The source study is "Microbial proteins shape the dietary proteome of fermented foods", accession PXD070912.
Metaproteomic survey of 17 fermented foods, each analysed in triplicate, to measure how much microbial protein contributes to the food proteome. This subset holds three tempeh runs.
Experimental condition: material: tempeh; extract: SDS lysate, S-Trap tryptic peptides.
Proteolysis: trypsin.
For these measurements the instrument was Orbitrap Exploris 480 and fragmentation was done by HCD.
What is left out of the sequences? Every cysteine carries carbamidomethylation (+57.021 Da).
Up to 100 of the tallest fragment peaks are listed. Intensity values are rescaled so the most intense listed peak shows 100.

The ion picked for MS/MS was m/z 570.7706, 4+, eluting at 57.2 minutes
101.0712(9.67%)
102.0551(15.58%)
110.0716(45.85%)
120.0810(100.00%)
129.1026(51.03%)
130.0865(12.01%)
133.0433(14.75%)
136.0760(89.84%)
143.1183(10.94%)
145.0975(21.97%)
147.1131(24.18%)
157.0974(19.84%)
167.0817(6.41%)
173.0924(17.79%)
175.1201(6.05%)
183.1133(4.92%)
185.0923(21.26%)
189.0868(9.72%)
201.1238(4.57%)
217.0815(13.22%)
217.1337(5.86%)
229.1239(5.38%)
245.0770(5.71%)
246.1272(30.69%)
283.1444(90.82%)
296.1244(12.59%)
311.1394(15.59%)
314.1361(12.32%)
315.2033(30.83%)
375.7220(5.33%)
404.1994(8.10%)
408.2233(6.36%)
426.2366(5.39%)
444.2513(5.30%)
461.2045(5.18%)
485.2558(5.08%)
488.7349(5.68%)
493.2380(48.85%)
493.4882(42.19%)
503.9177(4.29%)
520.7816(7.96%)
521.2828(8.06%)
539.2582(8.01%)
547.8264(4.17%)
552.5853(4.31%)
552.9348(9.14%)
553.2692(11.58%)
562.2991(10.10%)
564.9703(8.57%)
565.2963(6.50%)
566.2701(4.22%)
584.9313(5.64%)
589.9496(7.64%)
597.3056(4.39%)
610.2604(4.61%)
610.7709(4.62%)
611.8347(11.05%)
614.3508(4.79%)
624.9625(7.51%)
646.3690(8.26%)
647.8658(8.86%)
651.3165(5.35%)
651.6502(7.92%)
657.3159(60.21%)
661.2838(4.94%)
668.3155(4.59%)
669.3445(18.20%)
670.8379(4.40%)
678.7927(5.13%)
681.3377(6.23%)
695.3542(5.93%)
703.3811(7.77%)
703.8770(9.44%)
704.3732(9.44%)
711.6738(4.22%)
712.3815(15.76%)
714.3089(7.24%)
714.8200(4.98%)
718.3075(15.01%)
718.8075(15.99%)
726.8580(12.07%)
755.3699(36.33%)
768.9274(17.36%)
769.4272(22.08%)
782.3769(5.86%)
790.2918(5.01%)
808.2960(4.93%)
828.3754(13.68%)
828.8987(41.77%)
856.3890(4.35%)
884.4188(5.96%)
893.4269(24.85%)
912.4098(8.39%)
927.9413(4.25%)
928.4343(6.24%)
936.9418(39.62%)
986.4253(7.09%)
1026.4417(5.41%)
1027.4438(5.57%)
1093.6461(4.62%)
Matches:
  FYPSEFGN(+0.98)DVDRTHAVEPAK: very high, 99%
Mass error: +1.7 ppm | Backbone bonds with an ion: 14 of 19 | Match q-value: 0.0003 | Precursor neutral mass: 2279.053 Da | Stretches of unproven order: D11-H14, A15-V16, P18-A19
Identified fragments: 102.0551 is imm(E); 110.0716 is imm(H); 120.0810 is imm(F); 129.1026 is y1-H2O; 130.0865 is y1-NH3; 136.0760 is imm(Y); 147.1131 is y1; 157.0974 is int(PS-CO); 167.0817 is int(PS-H2O); 185.0923 is int(PS); 189.0868 is int(SE-CO); 201.1238 is y2-NH3; 217.0815 is int(SE); 283.1444 is a2; 296.1244 is int(PSE-H2O); 311.1394 is b2; 314.1361 is int(PSE); 315.2033 is y3; 408.2233 is y11+++; 426.2366 is y4-H2O; 444.2513 is y4; 461.2045 is int(PSEF); 493.2380 is y18++++; 493.4882 is y18++++ isotope; 503.9177 is y14+++; 552.9348 is y15+++; 553.2692 is y15+++ isotope; 562.2991 is y10++; 566.2701 is precursor-H2O++++; 611.8347 is y11++; 614.3508 is y6; 624.9625 is y17+++; 657.3159 is y18+++; 669.3445 is y12++; 711.6738 is y19+++; 726.8580 is y13++; 755.3699 is y14++; 828.8987 is y15++; 884.4188 is y16-H2O++; 893.4269 is y16++; 927.9413 is y17-H2O++; 928.4343 is y17-NH3++; 936.9418 is y17++